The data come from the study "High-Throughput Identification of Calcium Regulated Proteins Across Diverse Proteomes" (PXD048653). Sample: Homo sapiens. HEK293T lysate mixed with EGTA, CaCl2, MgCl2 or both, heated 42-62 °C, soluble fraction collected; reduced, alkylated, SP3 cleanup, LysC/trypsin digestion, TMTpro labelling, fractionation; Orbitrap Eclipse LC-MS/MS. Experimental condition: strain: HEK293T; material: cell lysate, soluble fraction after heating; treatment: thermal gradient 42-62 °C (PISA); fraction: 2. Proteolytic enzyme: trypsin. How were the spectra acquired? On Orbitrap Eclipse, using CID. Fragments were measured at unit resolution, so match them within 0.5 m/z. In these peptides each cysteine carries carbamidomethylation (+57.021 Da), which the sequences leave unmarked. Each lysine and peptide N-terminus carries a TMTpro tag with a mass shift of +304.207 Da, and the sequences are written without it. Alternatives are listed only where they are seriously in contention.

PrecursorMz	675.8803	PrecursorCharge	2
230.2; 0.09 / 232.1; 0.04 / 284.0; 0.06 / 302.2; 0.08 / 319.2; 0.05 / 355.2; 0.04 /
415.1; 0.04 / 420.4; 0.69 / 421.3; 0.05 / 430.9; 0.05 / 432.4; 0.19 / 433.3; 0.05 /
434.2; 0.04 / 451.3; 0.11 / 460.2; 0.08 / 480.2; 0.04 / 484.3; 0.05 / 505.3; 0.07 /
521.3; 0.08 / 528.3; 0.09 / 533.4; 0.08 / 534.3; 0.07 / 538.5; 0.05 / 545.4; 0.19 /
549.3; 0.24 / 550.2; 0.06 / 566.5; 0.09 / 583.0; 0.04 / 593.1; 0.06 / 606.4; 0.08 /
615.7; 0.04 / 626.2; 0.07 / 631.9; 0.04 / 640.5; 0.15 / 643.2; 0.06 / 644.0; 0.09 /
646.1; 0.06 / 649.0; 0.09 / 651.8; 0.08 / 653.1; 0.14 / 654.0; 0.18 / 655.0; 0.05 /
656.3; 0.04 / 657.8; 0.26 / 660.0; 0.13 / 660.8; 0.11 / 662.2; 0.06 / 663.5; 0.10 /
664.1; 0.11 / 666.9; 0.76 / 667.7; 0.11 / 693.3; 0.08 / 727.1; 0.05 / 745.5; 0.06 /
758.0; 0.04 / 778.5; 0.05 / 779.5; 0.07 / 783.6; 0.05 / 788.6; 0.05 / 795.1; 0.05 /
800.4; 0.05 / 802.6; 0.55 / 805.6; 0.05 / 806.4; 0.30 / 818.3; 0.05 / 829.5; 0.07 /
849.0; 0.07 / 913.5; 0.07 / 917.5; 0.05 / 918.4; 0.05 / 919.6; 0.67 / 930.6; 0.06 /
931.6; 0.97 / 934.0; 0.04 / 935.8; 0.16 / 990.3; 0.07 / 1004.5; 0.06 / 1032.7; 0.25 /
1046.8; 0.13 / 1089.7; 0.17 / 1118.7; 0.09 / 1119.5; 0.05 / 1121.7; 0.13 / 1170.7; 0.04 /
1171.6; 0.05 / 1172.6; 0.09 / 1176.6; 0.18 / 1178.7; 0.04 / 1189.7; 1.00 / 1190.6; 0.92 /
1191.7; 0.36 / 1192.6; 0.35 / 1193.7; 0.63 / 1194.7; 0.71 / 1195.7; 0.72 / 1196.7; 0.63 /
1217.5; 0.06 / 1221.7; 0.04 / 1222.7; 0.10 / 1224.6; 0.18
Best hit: DEGSLLLGSR - secure, 99%
Molecular formula: C51[13C]7H100N14[15N]2O20
Monoisotopic mass: 1349.7475 Da
Error: -1.1 ppm
Bonds covered: 8 of 9
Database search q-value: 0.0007
Source protein: Leucine-rich repeat-containing protein 41 (LRRC41, Q15345)
Protein positions: 278-287
Taxon: Homo sapiens
Precursor neutral mass: 1349.746 Da
Peak annotations: 931.6 is y9, 666.9 is precursor-H2O++, 420.4 is b1, 919.6 is b6, 802.6 is y8, 806.4 is b5, 1032.7 is b7, 549.3 is b2, 432.4 is y4, 545.4 is y5, 1176.6 is b9, 1089.7 is b8, 640.5 is y6-H2O, 606.4 is b3, 302.2 is y3-NH3, 521.3 is a2, 745.5 is y7, 550.2 is b2 M+1, 421.3 is b1 M+1, 433.3 is y4 M+1, 319.2 is y3, 778.5 is a5